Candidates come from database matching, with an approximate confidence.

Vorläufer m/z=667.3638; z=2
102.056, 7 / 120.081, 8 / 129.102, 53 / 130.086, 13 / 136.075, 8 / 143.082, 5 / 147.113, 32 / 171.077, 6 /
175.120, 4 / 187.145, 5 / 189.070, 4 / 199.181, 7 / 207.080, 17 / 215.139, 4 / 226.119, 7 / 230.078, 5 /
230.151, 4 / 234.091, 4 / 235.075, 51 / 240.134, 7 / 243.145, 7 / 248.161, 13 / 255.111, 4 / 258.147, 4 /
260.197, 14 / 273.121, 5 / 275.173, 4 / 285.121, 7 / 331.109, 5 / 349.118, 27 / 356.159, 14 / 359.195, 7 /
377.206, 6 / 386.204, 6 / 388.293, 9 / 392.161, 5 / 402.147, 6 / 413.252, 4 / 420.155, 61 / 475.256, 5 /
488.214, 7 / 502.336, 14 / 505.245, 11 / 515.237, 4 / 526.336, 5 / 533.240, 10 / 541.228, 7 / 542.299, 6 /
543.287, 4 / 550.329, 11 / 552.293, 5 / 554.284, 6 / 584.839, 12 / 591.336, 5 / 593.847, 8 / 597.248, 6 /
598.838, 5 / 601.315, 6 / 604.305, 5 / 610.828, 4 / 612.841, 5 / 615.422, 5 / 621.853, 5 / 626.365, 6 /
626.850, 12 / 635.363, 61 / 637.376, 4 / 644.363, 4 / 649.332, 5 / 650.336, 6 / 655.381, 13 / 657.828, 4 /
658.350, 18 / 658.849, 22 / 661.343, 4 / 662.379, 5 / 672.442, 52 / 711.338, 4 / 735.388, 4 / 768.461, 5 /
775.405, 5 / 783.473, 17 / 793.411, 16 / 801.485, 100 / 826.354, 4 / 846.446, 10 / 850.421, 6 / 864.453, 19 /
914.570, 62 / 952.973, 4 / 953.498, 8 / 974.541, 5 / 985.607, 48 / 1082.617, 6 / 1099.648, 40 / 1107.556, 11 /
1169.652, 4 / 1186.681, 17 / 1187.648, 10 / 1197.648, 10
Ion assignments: 147.113 = y1 +K, 260.197 = y2 +L, 388.293 = y3 +K, 502.336 = y4 +N, 615.422 = y5 +L, 672.442 = y6 +G, 801.485 = y7 +E, 914.570 = y8 +I, 985.607 = y9 +A, 1099.648 = y10 +N, 550.329 = y10++, 1186.681 = y11 +S, 593.847 = y11++, 235.075 = b2 +M(+15.99)S, 349.118 = b3 +N, 420.155 = b4 +A, 533.240 = b5 +I, 129.102 = y1-H2O, 130.086 = y1-NH3, 783.473 = y7-H2O, 1082.617 = y10-NH3, 1169.652 = y11-NH3, 584.839 = y11-H2O++, 171.077 = b2-CH4SO, 285.121 = b3-CH4SO, 331.109 = b3-H2O, 356.159 = b4-CH4SO, 402.147 = b4-H2O, 207.080 = a2, 392.161 = a4, 505.245 = a5, 635.363 = precursor-CH4SO++, 658.849 = precursor-NH3++, 243.145 = int(NK), 255.111 = int(SNA-H2O), 273.121 = int(SNA), 386.204 = int(SNAI), 413.252 = int(GLNK), 102.056 = immonium E
Potential peptides:
1. M(+15.99)SNAIEGLNKLK (prob. 0.99)
Chemical formula: C56H100N16O19S
Monoisotopic mass: 1332.7071 Da
Source protein: Cell division protein FtsZ (ftsZ, Q6LXB6)
Species: Methanococcus maripaludis

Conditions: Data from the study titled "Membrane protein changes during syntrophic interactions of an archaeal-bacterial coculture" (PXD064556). Species in the dataset: Nitratidesulfovibrio vulgaris str. Hildenborough and Methanococcus maripaludis S2. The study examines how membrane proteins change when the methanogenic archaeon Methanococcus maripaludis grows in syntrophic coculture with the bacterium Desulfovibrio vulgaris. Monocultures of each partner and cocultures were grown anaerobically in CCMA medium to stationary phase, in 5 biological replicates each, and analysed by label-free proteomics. The sample: treatment: monoculture; material: whole cells; medium: CCMA medium, anaerobic, 37 °C; time: stationary phase. Proteins were cut into peptides with trypsin. The fragmentation method was HCD, and the measurements were made on Orbitrap Exploris 480.